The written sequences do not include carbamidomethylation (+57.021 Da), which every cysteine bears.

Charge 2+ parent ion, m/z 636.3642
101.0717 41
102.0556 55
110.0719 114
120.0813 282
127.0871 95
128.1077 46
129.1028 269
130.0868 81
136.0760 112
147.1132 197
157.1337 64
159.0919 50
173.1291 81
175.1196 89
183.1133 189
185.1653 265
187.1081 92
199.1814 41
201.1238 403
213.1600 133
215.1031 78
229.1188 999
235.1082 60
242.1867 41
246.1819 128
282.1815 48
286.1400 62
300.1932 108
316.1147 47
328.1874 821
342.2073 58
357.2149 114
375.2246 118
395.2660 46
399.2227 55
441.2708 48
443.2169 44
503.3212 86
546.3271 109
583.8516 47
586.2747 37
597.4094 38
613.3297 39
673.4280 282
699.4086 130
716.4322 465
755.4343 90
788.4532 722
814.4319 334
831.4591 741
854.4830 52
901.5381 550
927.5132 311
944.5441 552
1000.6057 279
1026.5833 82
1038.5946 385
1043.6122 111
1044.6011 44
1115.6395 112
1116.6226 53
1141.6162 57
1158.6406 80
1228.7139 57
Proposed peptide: LDVLDGLK[Carbamyl]EVK
Chance of being right: 0.90
Formula: C56H98N14O19
Monoisotopic mass: 1270.7133 Da
Precursor error: +0.5 ppm
Intensity explained: 62%
Measured neutral mass: 1270.714 Da
Fragment assignments: 102.0556 = imm E | 129.1028 = y1-H2O | 130.0868 = y1-NH3 | 147.1132 = y1 | 185.1653 = int VL-CO | 187.1081 = int DV-CO | 201.1238 = a2 | 213.1600 = int VL | 215.1031 = int DV | 229.1188 = b2 | 246.1819 = y2 | 286.1400 = int LDG | 300.1932 = a3 | 328.1874 = b3 | 357.2149 = y3-H2O | 375.2246 = y3 | 399.2227 = int LDGL | 441.2708 = b4 | 443.2169 = int DVLD | 546.3271 = y4 | 699.4086 = y6-NH3 | 716.4322 = y6 | 814.4319 = y7-NH3 | 831.4591 = y7 | 927.5132 = y8-NH3 | 944.5441 = y8 | 1026.5833 = y9-NH3 | 1043.6122 = y9 | 1141.6162 = y10-NH3 | 1158.6406 = y10

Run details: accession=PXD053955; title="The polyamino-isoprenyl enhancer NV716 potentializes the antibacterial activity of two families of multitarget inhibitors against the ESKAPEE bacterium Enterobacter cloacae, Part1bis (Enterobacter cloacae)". In terms of species, the sample is from Enterobacter cloacae. Recorded for this sample: strain: ATCC 23355; material: cell lysate; extract: streptavidin enrichment of click-labelled proteins. Protease used: trypsin. These spectra were measured on Q Exactive Plus. Note that fragments of known charge are reported as if singly charged.